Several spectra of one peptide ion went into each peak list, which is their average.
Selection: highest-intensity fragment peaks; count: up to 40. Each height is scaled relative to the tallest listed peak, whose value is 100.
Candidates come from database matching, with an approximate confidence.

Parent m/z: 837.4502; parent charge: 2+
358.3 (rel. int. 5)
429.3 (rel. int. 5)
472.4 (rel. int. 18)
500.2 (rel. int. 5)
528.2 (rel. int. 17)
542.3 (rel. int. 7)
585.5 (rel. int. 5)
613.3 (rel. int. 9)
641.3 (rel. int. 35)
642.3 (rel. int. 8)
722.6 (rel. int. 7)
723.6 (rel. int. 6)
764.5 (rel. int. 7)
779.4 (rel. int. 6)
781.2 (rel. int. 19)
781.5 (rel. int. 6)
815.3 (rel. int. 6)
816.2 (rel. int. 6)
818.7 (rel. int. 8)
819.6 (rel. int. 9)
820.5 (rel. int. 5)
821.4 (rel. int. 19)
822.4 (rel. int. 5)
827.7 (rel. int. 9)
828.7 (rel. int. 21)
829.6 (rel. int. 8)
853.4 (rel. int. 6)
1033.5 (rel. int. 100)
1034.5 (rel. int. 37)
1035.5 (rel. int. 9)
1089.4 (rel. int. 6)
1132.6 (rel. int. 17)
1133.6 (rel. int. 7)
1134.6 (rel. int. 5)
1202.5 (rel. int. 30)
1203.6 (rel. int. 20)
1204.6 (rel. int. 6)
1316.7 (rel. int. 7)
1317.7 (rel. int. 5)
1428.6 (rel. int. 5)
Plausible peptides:
1. IPEMAVPDVHLPEVK, probability 0.99
Formula: C76H124N18O22S
Calculated mass: 1672.8858 Da
Matched intensity: 73%
Cleavages seen: 9 of 14
Protein match: Periaxin (Prx, Q63425)
Location: 482-496
Protein's organism: Rattus norvegicus
Fragment annotation: 358.3 = y3-NH3, 472.4 = y4, 542.3 = b5, 585.5 = y5, 613.3 = a6, 641.3 = b6, 642.3 = b6 13C, 722.6 = y6, 764.5 = b14^2+, 781.2 = y14^2+, 821.4 = y7, 822.4 = y7 13C, 828.7 = parent-H2O^2+, 853.4 = b8, 1033.5 = y9, 1034.5 = y9 13C, 1089.4 = b10, 1132.6 = y10, 1133.6 = y10 13C, 1202.5 = b11, 1316.7 = y12-H2O, 1428.6 = b13

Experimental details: This one is from Rattus norvegicus. For these spectra the fragmentation method was CID. Low-resolution MS/MS; allow 0.5 m/z on fragment masses.